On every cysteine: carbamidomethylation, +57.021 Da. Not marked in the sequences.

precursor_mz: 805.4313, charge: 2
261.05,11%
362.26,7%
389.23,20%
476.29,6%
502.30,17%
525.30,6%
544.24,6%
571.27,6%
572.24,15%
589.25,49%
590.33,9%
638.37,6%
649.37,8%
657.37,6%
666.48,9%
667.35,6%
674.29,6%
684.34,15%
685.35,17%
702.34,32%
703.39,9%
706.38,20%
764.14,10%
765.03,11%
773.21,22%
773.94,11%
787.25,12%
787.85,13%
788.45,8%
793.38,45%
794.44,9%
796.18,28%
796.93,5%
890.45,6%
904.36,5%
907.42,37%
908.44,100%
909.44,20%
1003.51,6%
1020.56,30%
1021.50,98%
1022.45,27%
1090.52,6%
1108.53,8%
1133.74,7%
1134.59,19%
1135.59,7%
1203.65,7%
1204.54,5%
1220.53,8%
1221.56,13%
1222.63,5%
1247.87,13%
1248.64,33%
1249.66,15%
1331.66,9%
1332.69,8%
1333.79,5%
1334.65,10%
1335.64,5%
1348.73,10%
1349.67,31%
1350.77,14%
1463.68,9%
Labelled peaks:
  389.23 y3
  502.30 y4
  649.37 y5
  706.38 y6
  793.38 y7
  908.44 y8
  1021.50 y9
  1134.59 y10
  1248.64 y11
  1349.67 y12
  261.05 b2
  362.26 b3
  476.29 b4
  589.25 b5
  702.34 b6
  904.36 b8
  1108.53 b10
  1221.56 b11
  1334.65 b12
  1463.68 b13
  890.45 y8-H2O
  1003.51 y9-H2O
  1331.66 y12-H2O
  666.48 y12-H2O++
  571.27 b5-H2O
  572.24 b5-NH3
  684.34 b6-H2O
  685.35 b6-NH3
  1090.52 b10-H2O
  1203.65 b11-H2O
  674.29 a6
  796.18 precursor-H2O++
  590.33 b5 isotope
  703.39 b6 isotope
  794.44 y7 isotope
  909.44 y8 isotope
  1022.45 y9 isotope
  1135.59 y10 isotope
  1222.63 b11 isotope
  1249.66 y11 isotope
  1335.64 b12 isotope
  1350.77 y12 isotope
Potential peptides:
  M(+15.99)LTNLIN(+0.98)SGFILEK (very strong, 98%)
Mods: oxidation on M1 and deamidation on N7; Formula: C72H120N16O23S; Intensity explained: 76%; Bonds covered: 12 of 13; Organism: Mycobacterium tuberculosis; Measured neutral mass: 1608.848 Da; Order taken from the database: M1-L2

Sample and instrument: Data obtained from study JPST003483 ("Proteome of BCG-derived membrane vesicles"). The sample derives from Mycobacterium tuberculosis variant bovis BCG. Experimental condition: strain: BCG; material: membrane vesicles; extract: SDS-PAGE in-gel tryptic digest. The enzyme used for digestion was trypsin. The instrument used was LTQ Orbitrap Velos Pro. Fragment tolerance: 0.5 m/z.